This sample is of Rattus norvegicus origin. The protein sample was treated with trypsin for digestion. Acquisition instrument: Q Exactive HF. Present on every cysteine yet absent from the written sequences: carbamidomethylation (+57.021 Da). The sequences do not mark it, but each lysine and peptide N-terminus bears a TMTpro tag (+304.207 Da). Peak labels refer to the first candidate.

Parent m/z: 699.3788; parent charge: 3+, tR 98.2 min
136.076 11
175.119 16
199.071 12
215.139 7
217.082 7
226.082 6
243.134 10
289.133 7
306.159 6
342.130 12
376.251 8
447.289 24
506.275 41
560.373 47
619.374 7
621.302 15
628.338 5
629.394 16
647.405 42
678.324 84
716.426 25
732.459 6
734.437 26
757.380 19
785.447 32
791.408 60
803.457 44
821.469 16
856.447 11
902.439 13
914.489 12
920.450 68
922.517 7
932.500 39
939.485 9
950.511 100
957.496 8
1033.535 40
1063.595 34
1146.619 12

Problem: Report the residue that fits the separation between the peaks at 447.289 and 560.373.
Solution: The spacing of 113.084 matches leucine or isoleucine (L/I), whose residue mass is 113.084.

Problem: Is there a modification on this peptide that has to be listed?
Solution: Negative.

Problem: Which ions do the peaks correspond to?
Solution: 175.119 is y1+ +R, 306.159 is y2+ +M, 506.275 is y4+ +SL, 621.302 is y5+ +D, 678.324 is y6+ +G, 791.408 is y7+ +L, 920.450 is y8+ +E, 1033.535 is y9+ +L, 1146.619 is y10+ +L, 376.251 is b1+ +A, 447.289 is b2+ +A, 560.373 is b3+ +L, 647.405 is b4+ +S, 734.437 is b5+ +S, 821.469 is b6+ +S, 950.511 is b7+ +E, 1063.595 is b8+ +L, 289.133 is y2-NH3+, 902.439 is y8-H2O+, 629.394 is b4-H2O+, 716.426 is b5-H2O+, 803.457 is b6-H2O+, 932.500 is b7-H2O+, 922.517 is a7+, 199.071 is internal SE-H2O, 215.139 is internal EL-CO, 217.082 is internal SE, 243.134 is internal EL

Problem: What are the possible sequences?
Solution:
* AALSSSELLELGDSLMR (0.99)

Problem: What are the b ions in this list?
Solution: b1, b2, b3, b4, b5, b6, b7 and b8.

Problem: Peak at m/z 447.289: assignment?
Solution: m/z 447.289: b2+, the first 2 residues (AA), charge 1+.

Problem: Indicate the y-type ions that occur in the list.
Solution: y1, y2, y4, y5, y6, y7, y8, y9 and y10.